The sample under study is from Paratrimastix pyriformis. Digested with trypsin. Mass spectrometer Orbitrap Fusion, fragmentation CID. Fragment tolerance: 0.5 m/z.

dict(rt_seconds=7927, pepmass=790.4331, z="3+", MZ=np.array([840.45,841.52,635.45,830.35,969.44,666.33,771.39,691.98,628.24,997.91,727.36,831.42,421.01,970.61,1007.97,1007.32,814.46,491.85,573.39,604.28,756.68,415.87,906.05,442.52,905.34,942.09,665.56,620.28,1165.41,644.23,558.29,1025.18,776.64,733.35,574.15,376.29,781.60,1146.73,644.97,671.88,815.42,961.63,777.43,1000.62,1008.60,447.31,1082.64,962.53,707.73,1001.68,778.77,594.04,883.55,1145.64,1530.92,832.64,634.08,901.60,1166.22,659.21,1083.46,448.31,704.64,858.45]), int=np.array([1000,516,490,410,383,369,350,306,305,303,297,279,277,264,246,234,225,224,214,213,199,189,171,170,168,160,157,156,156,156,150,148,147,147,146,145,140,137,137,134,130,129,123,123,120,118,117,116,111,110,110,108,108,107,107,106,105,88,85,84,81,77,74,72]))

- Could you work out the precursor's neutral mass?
  In daltons, 2368.277, from (m/z − 1.00728) × 3.

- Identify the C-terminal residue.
  R = arginine.

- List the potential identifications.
    (+229.16)-LNFPISVDATLEPGQHVFR, confident, 99%

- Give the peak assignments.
  - y4, 558.29
- b9^2+, 594.04
- b3, 604.28
- y11^2+, 628.24
- b10-18^2+, 635.45
- b10^2+, 644.23
- b11-18^2+, 691.98
- b5, 814.46
- b5 isotope, 815.42
- y7, 840.45
- y7 isotope, 841.52
- y16^2+ or b6-18, 883.55
- b6, 901.60
- y8, 969.44
- y8 isotope, 970.61
- b7, 1000.62
- y9, 1082.64
- y9 isotope, 1083.46